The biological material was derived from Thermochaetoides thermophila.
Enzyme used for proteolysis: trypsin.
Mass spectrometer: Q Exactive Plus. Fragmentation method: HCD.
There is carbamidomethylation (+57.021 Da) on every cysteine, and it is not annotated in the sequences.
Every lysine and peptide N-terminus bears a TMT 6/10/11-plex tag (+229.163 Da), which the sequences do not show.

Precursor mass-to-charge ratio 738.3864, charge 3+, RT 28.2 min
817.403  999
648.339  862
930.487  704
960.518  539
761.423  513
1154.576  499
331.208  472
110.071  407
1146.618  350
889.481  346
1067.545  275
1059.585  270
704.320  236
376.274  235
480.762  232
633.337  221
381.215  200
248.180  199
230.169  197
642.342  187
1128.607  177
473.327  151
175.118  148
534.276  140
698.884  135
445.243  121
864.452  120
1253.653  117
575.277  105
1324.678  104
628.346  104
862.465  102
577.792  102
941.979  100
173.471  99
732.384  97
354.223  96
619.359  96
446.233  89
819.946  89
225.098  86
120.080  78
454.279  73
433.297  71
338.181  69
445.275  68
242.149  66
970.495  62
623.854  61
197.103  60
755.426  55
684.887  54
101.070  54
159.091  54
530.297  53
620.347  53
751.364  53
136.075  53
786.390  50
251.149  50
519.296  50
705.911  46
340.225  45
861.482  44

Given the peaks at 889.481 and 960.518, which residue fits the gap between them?
Delta = 71.037; match: alanine (A) (residue mass 71.037).

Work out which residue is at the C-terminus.
It is arginine (R).

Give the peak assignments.
175.12 y1 +R, 331.21 y3 +GV, 446.23 y4 +N[Deamidated], 575.28 y5 +E, 704.32 y6 +E, 817.40 y7 +I, 930.49 y8 +I, 1067.55 y9 +H, 534.28 y9^2, 1154.58 y10 +S, 577.79 y10^2, 1253.65 y11 +V, 1324.68 y12 +A, 519.30 b3 +STT, 648.34 b4 +E, 761.42 b5 +I, 889.48 b6 +Q, 960.52 b7 +A, 1059.59 b8 +V, 1146.62 b9 +S, 642.34 b10^2 +H, 698.88 b11^2 +I, 755.43 b12^2 +I, 819.95 b13^2 +E, 941.98 b15^2 +EN[Deamidated], 970.50 b16^2 +G, 1128.61 b9-H2O, 633.34 b10-H2O^2, 620.35 a4, 861.48 a6, 732.38 parent-H2O^3, 197.10 int(SH-CO), 225.10 int(SH), 242.15 int(IQ), 251.15 int(HI), 338.18 int(SHI), 101.07 Q immonium, 110.07 H immonium, 230.17 tag ion

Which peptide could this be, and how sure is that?
STTEIQAVSHIIEEN[Deamidated]GVR
How sure: good
Other contenders: none found

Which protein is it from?
Putative GTP binding protein (CTHT_0001700, G0RZ49, Chaetomium thermophilum), residues 74 to 91.

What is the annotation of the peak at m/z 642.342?
m/z 642.342 is labelled b10^2, which refers to the first 10 residues (STTEIQAVSH), charge 2+.

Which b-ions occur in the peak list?
b3, b4, b5, b6, b7, b8, b9, b10, b11, b12, b13, b15 and b16.